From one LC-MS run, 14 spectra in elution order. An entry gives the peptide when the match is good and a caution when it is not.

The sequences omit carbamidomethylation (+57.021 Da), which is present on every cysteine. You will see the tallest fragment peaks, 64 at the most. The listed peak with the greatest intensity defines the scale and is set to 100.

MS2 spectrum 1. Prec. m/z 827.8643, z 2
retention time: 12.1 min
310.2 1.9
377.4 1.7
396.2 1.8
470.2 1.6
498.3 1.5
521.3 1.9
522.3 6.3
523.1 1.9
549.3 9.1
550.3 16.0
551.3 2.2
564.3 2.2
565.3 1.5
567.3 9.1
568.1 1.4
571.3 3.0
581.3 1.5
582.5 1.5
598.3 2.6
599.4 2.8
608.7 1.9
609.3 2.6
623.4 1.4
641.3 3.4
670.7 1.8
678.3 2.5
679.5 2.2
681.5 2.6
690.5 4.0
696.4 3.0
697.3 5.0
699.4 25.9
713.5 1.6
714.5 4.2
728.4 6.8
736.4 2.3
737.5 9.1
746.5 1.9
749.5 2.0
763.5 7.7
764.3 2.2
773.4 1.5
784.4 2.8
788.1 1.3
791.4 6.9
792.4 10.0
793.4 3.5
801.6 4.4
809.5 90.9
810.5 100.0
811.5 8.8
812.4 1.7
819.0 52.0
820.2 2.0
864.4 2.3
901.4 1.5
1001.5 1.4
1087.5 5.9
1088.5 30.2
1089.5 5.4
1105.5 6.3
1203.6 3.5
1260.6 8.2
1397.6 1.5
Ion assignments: 736.4 (y6); 864.4 (y7); 1088.5 (y9); 1203.6 (y10); 1260.6 (y11); 699.4 (y12^2+); 567.3 (b5); 791.4 (b7); 1105.5 (b10); 737.5 (b13^2+); 690.5 (y12-H2O^2+); 549.3 (b5-H2O); 773.4 (b7-H2O); 901.4 (b8-H2O); 1087.5 (b10-H2O); 550.3 (y4 or b5-NH3); 819.0 (prec-H2O^2+); 568.1 (b5 M+1); 1089.5 (y9 M+1)
Assignment: EKHGN(+0.98)SHQGEPRDY (prob. 99%)
Elemental formula: C68H99N23O26
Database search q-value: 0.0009
Protein match: Keratin, type I cytoskeletal 10 (KRT10, P13645)
Protein positions: 183-196
Measured neutral mass: 1653.714 Da

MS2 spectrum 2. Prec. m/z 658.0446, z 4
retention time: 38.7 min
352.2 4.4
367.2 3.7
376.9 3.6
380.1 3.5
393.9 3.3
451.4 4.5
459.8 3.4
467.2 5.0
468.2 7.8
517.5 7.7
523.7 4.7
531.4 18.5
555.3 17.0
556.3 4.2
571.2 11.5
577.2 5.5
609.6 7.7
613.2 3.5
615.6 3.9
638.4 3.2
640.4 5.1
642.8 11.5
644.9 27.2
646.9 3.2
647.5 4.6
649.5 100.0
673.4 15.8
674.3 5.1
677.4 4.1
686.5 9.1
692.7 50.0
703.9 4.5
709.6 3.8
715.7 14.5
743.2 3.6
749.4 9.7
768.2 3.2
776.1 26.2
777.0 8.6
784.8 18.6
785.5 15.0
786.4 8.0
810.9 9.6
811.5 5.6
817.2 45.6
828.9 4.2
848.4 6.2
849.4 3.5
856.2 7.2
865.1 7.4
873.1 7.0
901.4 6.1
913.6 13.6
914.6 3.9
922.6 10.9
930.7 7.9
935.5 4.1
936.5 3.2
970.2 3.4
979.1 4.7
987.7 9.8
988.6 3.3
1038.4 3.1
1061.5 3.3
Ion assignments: 367.2 (y3); 468.2 (y4); 555.3 (y5); 784.8 (y14^2+); 922.6 (y16^2+); 673.4 (b6); 901.4 (b8); 1061.5 (b9); 531.4 (b9^2+); 686.5 (b12^2+); 987.7 (b17^2+); 692.7 (b18^3+); 817.2 (b22^3+); 776.1 (y14-H2O^2+); 556.3 (y5 M+1); 674.3 (b6 M+1)
Assignment: KVCDGILDCPGREDEN(+0.98)NTSTGKY (prob. 65%) or KVCDGILDCPGREDENN(+0.98)TSTGKY (prob. 30%)
Too few site-determining ions to place the modification firmly.
Protein match: Low-density lipoprotein receptor-related protein 2 (LRP2, P98164)
Protein positions: 284-306
Measured neutral mass: 2628.149 Da

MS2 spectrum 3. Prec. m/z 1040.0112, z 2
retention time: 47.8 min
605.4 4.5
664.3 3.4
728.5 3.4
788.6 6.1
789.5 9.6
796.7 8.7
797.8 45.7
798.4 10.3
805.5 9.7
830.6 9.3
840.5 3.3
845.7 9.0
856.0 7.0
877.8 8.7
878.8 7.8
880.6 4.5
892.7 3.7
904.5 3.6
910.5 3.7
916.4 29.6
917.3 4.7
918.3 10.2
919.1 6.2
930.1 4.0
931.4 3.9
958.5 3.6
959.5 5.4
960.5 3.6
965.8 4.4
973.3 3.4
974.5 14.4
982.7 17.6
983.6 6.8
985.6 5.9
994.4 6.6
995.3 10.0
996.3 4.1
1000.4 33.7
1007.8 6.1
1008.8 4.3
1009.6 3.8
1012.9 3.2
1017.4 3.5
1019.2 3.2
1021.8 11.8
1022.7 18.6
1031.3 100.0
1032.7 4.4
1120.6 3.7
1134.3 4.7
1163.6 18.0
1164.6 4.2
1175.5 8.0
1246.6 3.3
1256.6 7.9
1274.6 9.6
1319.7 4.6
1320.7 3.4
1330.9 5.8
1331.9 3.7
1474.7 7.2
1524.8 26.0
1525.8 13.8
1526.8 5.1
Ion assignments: 605.4 (y5); 805.5 (y7); 904.5 (y8); 1032.7 (y9); 1163.6 (y10); 916.4 (b8); 1175.5 (b10); 1274.6 (b11); 1474.7 (b13); 830.6 (b15^2+); 974.5 (b17^2+); 1256.6 (b11-H2O); 1246.6 (a11); 1031.3 (prec-H2O^2+); 917.3 (b8 M+1); 1164.6 (y10 M+1)
Assignment: RLECGANDMKVSLGKCQL (prob. 99%)
Elemental formula: C84H147N27O28S3
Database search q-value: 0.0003
Protein match: Uromodulin (UMOD, P07911)
Protein positions: 332-349
Measured neutral mass: 2078.008 Da

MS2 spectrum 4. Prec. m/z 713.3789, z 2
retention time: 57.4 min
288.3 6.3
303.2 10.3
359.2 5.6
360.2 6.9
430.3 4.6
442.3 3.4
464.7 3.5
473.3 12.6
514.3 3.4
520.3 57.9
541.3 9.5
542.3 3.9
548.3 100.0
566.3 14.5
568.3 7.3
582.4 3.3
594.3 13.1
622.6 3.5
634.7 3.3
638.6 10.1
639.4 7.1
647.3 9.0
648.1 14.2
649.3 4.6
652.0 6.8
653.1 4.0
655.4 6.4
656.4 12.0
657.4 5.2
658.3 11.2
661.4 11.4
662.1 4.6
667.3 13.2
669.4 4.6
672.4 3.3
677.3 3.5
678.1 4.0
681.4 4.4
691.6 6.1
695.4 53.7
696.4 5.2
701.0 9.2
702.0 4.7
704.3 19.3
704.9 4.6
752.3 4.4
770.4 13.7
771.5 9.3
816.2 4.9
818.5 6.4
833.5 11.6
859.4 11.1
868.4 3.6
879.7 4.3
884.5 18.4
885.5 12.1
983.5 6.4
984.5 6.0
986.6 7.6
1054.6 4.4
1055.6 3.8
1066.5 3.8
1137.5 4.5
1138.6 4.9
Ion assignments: 288.3 (y2); 359.2 (y3); 430.3 (y4); 656.4 (y6); 770.4 (y8); 884.5 (y9); 983.5 (y10); 1054.6 (y11); 442.3 (b5); 541.3 (b6); 655.4 (b7); 1066.5 (b12); 1137.5 (b13); 647.3 (b14^2+); 695.4 (b8-NH3 or y7-H2O); 657.4 (y6 M+1); 885.5 (y9 M+1); 1055.6 (y11 M+1)
Assignment: GALEAVNGGPEAARL with an M+1 precursor (prob. 99%)
Elemental formula: C60H101N19O21
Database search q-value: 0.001
Protein match: Alpha-N-acetylglucosaminidase (NAGLU, P54802)
Protein positions: 418-432
Measured neutral mass: 1424.743 Da (M+1 peak)

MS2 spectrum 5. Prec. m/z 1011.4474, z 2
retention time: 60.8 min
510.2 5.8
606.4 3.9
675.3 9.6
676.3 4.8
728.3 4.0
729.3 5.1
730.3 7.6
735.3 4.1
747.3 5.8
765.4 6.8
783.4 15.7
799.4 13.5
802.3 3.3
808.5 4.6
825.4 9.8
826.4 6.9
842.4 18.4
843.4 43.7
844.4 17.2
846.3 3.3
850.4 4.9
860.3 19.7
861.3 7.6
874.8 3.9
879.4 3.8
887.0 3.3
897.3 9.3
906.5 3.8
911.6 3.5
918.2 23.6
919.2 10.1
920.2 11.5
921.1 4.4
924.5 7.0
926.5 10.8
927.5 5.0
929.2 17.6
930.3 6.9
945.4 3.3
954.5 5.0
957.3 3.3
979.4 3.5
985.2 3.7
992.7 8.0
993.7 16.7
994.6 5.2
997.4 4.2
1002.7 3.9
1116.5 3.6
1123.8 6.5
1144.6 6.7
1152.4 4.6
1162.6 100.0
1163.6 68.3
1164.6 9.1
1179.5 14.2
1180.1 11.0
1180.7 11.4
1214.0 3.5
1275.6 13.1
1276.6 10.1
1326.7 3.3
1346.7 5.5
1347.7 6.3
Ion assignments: 606.4 (y6); 735.3 (y7); 850.4 (y8); 1162.6 (y11); 1275.6 (y12); 1346.7 (y13); 897.3 (y17^2+); 954.5 (y18^2+); 747.3 (b7); 860.3 (b8); 957.3 (b9); 929.2 (b18^2+); 729.3 (b7-H2O); 730.3 (b7-NH3); 842.4 (b8-H2O); 843.4 (b8-NH3); 844.4 (b8-NH3 M+1); 861.3 (b8 M+1); 1163.6 (y11 M+1); 1276.6 (y12 M+1)
Assignment: NN(+0.98)TGCQALPSQDEGPSKAF (prob. 65%) or N(+0.98)NTGCQALPSQDEGPSKAF (prob. 20%) or NNTGCQ(+0.98)ALPSQDEGPSKAF (prob. 10%)
Too few site-determining ions to place the modification firmly.
Protein match: Polymeric immunoglobulin receptor (PIGR, P01833)
Protein positions: 499-517
Measured neutral mass: 2020.880 Da

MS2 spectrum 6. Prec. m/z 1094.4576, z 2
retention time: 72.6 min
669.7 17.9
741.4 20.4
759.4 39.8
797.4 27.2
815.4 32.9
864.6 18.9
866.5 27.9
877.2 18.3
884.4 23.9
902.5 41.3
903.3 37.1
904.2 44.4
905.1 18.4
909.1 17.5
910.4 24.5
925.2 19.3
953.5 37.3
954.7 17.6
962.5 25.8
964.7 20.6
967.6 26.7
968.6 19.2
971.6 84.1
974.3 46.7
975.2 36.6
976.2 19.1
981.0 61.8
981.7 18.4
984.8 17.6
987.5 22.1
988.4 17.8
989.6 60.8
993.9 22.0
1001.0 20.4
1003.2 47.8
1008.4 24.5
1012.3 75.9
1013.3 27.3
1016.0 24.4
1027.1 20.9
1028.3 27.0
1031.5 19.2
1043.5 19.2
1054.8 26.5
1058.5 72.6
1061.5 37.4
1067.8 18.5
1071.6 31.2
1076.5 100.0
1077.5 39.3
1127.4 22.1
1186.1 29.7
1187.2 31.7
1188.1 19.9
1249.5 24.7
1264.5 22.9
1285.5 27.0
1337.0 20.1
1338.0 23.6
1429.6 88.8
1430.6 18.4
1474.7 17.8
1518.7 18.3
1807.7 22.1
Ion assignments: 1127.4 (y10); 1285.5 (y12); 1429.6 (y14); 759.4 (b7); 1061.5 (b11); 741.4 (b7-H2O); 1043.5 (b11-H2O); 1430.6 (y14 M+1)
Assignment: N(+0.98)LTSQDVGSGTSN(+0.98)NSQACAQF (prob. 15%) or NLTSQ(+0.98)DVGSGTSN(+0.98)NSQACAQF (prob. 15%) or NLTSQ(+0.98)DVGSGTSNN(+0.98)SQACAQF (prob. 10%) or N(+0.98)LTSQDVGSGTSNN(+0.98)SQACAQF (prob. 10%)
Too few site-determining ions to place the modification firmly.
Measured neutral mass: 2186.901 Da

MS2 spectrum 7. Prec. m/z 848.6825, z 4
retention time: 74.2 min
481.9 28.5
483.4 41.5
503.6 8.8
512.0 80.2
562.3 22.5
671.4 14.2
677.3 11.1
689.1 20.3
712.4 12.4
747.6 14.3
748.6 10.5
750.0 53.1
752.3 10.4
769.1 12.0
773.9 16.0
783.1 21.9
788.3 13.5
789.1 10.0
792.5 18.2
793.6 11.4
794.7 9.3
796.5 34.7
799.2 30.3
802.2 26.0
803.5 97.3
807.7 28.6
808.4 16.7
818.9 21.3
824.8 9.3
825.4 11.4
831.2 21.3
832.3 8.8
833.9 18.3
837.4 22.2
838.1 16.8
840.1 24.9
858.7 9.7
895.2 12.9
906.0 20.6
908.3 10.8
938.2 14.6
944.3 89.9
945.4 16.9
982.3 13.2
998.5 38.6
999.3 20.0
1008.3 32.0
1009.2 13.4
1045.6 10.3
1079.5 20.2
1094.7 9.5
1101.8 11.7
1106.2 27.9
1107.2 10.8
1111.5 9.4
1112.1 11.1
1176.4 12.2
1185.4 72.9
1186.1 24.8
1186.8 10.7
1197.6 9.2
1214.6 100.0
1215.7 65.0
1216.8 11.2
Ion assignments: 562.3 (y4); 677.3 (y5); 895.2 (y15^2+); 1106.2 (y19^2+); 1185.4 (y21^2+); 998.5 (y27^3+); 512.0 (b9^2+); 1079.5 (b10); 802.2 (b15^2+); 858.7 (b16^2+); 908.3 (b17^2+); 788.3 (y6-H2O); 792.5 (b7-H2O); 689.1 (b13^2+ or y11^2+); 1008.3 (b19^2+ or y17^2+); 793.6 (b7-H2O M+1)
Assignment: RLETRPGPDGTPVPELVVTGELDREN(+0.98)RSHY with an M+1 precursor (prob. 80%)
Measured neutral mass: 3390.701 Da (M+1 peak)

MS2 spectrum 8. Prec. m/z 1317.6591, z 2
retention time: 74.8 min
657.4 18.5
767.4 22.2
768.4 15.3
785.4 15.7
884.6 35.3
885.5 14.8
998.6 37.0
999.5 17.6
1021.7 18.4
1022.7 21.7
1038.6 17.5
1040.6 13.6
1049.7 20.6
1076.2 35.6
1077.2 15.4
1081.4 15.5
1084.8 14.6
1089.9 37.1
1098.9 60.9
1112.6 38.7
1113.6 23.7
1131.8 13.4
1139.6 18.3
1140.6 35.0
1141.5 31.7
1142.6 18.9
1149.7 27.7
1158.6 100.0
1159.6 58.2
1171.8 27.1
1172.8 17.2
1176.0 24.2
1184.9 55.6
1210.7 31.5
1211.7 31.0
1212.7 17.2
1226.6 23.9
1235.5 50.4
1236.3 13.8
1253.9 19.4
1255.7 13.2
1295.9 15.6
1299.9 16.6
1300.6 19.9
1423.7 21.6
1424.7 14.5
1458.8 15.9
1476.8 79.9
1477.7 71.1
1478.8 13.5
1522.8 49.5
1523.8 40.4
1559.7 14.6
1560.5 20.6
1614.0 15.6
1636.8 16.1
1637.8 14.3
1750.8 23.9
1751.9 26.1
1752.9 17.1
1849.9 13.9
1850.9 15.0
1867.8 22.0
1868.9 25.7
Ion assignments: 1112.6 (y10); 1211.7 (y11); 1476.8 (y14); 1636.8 (y15); 1750.8 (y16); 1849.9 (y17); 1253.9 (y23^2+); 657.4 (b6); 785.4 (b7); 884.6 (b8); 998.6 (b9); 1158.6 (b10); 1255.7 (b11); 1423.7 (b13); 1522.8 (b14); 1867.8 (b17); 1098.9 (b20^2+); 1184.9 (b22^2+); 1458.8 (y14-H2O); 1140.6 (b10-H2O); 767.4 (y7 or b7-H2O); 885.5 (b8 M+1); 999.5 (b9 M+1); 1113.6 (y10 M+1); 1141.5 (b10-H2O M+1); 1159.6 (b10 M+1); 1212.7 (y11 M+1); 1424.7 (b13 M+1); 1477.7 (y14 M+1); 1523.8 (b14 M+1); 1637.8 (y15 M+1); 1751.9 (y16 M+1); 1868.9 (b17 M+1)
Assignment: KGQTEIQVNCPPAVTEN(+0.98)KTVTATF (prob. 98%)
Elemental formula: C113H184N30O40S
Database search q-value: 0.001
Protein match: Synaptophysin-like protein 1 (SYPL1, Q16563)
Protein positions: 55-78
Measured neutral mass: 2633.304 Da

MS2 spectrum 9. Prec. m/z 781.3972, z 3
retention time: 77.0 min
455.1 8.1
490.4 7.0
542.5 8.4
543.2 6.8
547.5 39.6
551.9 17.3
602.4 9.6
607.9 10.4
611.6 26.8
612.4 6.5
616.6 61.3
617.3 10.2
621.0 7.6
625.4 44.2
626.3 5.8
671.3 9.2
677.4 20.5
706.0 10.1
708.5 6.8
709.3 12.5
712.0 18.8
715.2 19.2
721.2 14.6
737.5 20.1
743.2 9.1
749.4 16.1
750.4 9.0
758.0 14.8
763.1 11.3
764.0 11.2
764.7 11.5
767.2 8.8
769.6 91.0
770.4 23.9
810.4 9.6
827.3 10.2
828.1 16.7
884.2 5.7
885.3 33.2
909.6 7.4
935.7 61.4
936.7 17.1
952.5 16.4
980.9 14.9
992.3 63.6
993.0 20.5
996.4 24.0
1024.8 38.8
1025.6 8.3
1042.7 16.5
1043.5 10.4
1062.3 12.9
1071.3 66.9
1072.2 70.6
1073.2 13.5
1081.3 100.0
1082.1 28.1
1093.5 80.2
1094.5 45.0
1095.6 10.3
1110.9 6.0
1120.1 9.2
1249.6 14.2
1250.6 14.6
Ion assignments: 810.4 (y7); 909.6 (y8); 1093.5 (y10); 547.5 (y10^2+); 621.0 (y11^2+); 749.4 (y13^2+); 885.3 (y16^2+); 935.7 (y17^2+); 992.3 (y18^2+); 1042.7 (y19^2+); 1071.3 (y20^2+); 551.9 (b11^2+); 1249.6 (b12); 625.4 (b12^2+); 767.2 (b15^2+); 952.5 (b18^2+); 1024.8 (b20^2+); 1081.3 (b21^2+); 721.2 (b21^3+); 616.6 (b12-H2O^2+); 758.0 (b15-H2O^2+); 1072.2 (b21-H2O^2+); 671.3 (y12^2+ or b7-H2O); 827.3 (y15^2+ or b9-H2O); 996.4 (y9 or b19^2+); 1094.5 (y10 M+1)
Assignment: NSGTLTN(+0.98)GVRTFPSVRQSSGLY (prob. 80%)
Measured neutral mass: 2341.170 Da

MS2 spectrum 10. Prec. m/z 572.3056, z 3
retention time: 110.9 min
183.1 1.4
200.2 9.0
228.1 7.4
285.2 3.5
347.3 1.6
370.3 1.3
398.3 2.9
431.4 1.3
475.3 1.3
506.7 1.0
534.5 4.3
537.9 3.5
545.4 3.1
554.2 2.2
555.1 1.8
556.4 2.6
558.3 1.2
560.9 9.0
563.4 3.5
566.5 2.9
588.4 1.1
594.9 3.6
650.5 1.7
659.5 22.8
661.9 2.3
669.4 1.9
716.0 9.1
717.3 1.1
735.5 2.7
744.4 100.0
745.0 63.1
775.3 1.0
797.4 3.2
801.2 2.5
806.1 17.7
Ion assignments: 545.4 (y9^2+); 594.9 (y10^2+); 716.0 (y12^2+); 744.4 (y13^2+); 801.2 (y14^2+); 534.5 (y14^3+); 228.1 (b2); 285.2 (b3); 398.3 (b4); 735.5 (y13-H2O^2+); 200.2 (a2); 659.5 (y5 or y11^2+); 566.5 (prec-H2O^3+)
Assignment: NLGIEVIN(+0.98)TTDHLKF (prob. 80%)
Measured neutral mass: 1713.895 Da

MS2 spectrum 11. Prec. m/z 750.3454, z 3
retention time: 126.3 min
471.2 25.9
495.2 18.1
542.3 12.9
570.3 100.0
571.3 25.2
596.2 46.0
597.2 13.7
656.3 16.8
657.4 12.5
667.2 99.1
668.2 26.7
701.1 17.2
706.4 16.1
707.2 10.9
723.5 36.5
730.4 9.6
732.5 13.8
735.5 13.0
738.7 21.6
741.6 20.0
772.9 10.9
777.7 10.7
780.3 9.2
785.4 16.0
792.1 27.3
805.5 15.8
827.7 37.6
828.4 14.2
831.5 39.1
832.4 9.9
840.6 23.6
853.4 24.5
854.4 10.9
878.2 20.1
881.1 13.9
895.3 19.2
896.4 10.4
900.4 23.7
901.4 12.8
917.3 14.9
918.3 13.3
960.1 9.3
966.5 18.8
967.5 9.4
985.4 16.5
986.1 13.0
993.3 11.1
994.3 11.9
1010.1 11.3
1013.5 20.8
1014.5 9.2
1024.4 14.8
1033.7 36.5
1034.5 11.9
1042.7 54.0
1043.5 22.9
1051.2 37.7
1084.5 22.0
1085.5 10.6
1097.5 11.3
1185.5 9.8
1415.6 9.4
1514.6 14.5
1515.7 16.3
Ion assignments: 495.2 (y4); 596.2 (y5); 667.2 (y6); 780.3 (y7); 895.3 (y8); 1024.4 (y9); 471.2 (b4); 570.3 (b5); 853.4 (b8); 966.5 (b9); 1097.5 (b10); 735.5 (b13^2+); 792.1 (b14^2+); 827.7 (b15^2+); 878.2 (b16^2+); 993.3 (b18^2+); 1042.7 (b19^2+); 706.4 (b7-H2O); 1033.7 (b19-H2O^2+); 542.3 (a5); 571.3 (b5 M+1); 597.2 (y5 M+1); 668.2 (y6 M+1); 854.4 (b8 M+1); 896.4 (y8 M+1); 967.5 (b9 M+1)
Assignment: VIEEVPGELMQEDLATDDVM(+15.99) (prob. 99%)
Elemental formula: C94H153N21O38S2
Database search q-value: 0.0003
Measured neutral mass: 2248.014 Da

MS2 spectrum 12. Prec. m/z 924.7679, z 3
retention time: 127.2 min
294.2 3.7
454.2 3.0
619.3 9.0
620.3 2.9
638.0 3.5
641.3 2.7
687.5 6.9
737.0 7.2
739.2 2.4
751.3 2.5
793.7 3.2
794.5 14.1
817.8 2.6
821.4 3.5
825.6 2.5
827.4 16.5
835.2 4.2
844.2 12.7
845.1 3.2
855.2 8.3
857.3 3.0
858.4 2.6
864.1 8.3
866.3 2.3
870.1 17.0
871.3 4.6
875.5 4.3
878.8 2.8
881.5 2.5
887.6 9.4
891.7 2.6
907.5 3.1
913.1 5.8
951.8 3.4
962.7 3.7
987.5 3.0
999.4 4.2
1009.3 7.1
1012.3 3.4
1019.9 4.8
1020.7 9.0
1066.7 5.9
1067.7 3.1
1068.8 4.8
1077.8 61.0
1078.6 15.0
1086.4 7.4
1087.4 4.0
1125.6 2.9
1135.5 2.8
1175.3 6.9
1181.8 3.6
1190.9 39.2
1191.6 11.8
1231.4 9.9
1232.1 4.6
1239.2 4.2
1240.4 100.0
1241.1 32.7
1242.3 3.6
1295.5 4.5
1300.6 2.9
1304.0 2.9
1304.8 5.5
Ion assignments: 294.2 (y2); 619.3 (y5); 999.4 (y8); 1086.4 (y9); 1300.6 (y11); 687.5 (b12^2+); 737.0 (b13^2+); 794.5 (b14^2+); 844.2 (b15^2+); 887.6 (b16^2+); 1077.8 (b19^2+); 1190.9 (b21^2+); 1240.4 (b22^2+); 1231.4 (b22-H2O^2+ or b22-NH3^2+); 620.3 (y5 M+1); 1087.4 (y9 M+1)
Assignment: MISRTPEVTCVVVDVSQDDPEVQF plus a sodium ion in place of a proton (+21.982 Da), site not determined (prob. 90%)
Measured neutral mass: 2771.282 Da

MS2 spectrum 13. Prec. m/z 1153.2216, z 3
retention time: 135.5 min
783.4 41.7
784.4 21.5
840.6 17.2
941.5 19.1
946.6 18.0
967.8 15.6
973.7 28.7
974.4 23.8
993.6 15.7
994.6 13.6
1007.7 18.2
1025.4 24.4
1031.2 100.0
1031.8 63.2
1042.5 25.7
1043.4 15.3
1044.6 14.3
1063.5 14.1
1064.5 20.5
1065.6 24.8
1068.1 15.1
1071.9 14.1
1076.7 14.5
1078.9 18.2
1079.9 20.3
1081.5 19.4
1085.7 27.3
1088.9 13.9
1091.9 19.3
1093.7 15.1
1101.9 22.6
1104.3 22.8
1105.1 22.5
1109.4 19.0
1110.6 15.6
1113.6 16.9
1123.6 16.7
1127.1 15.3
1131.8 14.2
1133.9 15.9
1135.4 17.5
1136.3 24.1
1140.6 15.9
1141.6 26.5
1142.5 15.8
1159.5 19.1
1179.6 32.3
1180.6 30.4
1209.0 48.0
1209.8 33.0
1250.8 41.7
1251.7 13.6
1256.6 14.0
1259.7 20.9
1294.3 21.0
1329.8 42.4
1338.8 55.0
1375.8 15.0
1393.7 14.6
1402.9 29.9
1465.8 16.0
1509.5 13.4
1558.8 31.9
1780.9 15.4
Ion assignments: 783.4 (y6); 941.5 (y8); 1042.5 (y9); 1141.6 (y10); 1256.6 (y11); 1393.7 (y12); 1065.6 (b10); 1179.6 (b11); 1101.9 (b21^2+); 1209.0 (b23^2+); 1031.2 (b30^3+); 1025.4 (y9-NH3); 1250.8 (b12 or b24-NH3^2+); 1043.4 (y9 M+1); 1142.5 (y10 M+1); 1180.6 (b11 M+1)
Assignment: VRDLQGN(+0.98)PIANATISVEGIDHDVTSAKDGDYW (prob. 60%) or VRDLQGNPIAN(+0.98)ATISVEGIDHDVTSAKDGDYW (prob. 15%) or VRDLQ(+0.98)GNPIANATISVEGIDHDVTSAKDGDYW (prob. 10%)
Too few site-determining ions to place the modification firmly.
Protein match: Carboxypeptidase E (CPE, P16870)
Protein positions: 380-411
Measured neutral mass: 3456.643 Da

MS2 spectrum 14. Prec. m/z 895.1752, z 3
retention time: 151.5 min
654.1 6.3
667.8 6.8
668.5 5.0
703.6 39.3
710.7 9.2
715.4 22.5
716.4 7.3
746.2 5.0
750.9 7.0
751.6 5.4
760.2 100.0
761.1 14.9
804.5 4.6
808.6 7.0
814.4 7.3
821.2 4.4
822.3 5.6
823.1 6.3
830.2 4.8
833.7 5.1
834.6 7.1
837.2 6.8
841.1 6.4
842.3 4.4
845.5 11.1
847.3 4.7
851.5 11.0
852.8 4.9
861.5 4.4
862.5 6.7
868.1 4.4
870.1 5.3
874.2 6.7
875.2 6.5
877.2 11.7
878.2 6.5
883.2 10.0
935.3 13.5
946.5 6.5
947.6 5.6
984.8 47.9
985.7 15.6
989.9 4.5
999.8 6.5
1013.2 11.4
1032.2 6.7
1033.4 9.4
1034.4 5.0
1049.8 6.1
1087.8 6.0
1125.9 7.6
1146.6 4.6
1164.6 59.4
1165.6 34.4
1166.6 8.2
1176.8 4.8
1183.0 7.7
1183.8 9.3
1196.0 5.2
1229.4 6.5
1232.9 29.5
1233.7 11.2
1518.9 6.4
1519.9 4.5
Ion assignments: 715.4 (y8); 814.4 (y9); 1164.6 (y13); 703.6 (b13^2+); 1518.9 (b14); 760.2 (b14^2+); 808.6 (b15^2+); 935.3 (b18^2+); 984.8 (b19^2+); 1013.2 (b20^2+); 1232.9 (b25^2+); 716.4 (y8 M+1); 1165.6 (y13 M+1); 1519.9 (b14 M+1)
Assignment: LVTEELPRPSLVALPGPVVGPGAN(+0.98)VSL with an M+1 precursor (prob. 65%)
Measured neutral mass: 2682.504 Da (M+1 peak)

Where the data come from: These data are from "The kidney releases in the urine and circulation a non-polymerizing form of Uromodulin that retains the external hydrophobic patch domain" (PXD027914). The sample is from Homo sapiens. Sample conditions: method: Orbitrap Fusion Lumos, chymotrypsin digest, CID. For digestion, chymotrypsin was used. MS/MS fragmentation: CID. Low-resolution MS/MS; allow 0.5 m/z on fragment masses.